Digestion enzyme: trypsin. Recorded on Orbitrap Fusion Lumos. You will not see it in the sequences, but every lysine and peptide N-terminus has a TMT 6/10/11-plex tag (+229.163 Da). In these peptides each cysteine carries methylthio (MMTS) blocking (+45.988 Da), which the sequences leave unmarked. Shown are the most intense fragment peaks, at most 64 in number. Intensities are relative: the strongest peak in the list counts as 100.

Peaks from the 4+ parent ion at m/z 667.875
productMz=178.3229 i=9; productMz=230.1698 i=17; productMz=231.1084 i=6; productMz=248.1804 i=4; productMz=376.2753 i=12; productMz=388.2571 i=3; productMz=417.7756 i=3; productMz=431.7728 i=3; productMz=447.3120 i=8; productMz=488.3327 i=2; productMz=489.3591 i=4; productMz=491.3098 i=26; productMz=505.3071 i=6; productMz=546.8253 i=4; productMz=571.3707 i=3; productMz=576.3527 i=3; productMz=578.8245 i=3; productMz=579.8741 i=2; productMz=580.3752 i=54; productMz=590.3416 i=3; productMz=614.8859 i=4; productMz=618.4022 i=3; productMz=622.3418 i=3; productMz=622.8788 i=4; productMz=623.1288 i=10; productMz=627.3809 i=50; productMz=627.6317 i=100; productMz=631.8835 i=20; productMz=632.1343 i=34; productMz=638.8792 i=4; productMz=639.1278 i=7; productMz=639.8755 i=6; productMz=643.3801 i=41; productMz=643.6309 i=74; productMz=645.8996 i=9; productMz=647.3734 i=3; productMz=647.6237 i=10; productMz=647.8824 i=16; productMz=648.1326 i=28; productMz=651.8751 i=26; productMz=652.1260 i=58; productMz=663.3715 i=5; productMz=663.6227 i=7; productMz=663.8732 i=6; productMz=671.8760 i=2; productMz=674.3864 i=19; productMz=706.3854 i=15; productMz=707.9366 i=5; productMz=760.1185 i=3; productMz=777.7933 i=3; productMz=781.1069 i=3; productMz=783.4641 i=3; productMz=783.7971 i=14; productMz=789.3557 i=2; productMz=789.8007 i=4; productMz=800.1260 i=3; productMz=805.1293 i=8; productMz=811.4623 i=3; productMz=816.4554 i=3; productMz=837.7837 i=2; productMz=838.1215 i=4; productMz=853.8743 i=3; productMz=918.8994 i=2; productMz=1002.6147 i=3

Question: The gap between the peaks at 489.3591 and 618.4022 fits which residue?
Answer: The match is glutamate (E): gap 129.0431, residue mass 129.0426.

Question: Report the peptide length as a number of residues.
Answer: The peptide has 15 residues.

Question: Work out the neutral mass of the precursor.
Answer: The m/z less the proton mass (1.00728), all multiplied by 4, is 2667.471 Da.

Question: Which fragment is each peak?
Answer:
643.63	precursor-H3PO4++++ 13C
652.13	precursor-CH4SO++++ 13C
580.38	y6++
643.38	precursor-H3PO4++++
651.88	precursor-CH4SO++++
230.17	whole tag
706.39	b9-H3PO4++
376.28	y1+
663.62	precursor-NH3++++
505.31	b5++
663.87	y7++
663.37	precursor-H2O++++
707.94	y9-H3PO4++
489.36	y2+
614.89	y7-H3PO4++
431.77	b4++
622.34	b7++
578.82	b6++
618.40	y3+
571.37	y6-H2O++
388.26	b3++
488.33	y4++
671.88	b8++

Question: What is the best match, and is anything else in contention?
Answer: KSTSFM[+15.9949]SVS[+79.9663]PSKEIK
Match probability: 98%

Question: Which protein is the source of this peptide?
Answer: DEP domain-containing mTOR-interacting protein (Deptor, Q570Y9), residues 257 to 271; number of other genes with the same peptide: 1.

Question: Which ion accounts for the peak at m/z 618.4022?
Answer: Identity of m/z 618.4022: y3+ - the last 3 residues (EIK), charge 1+.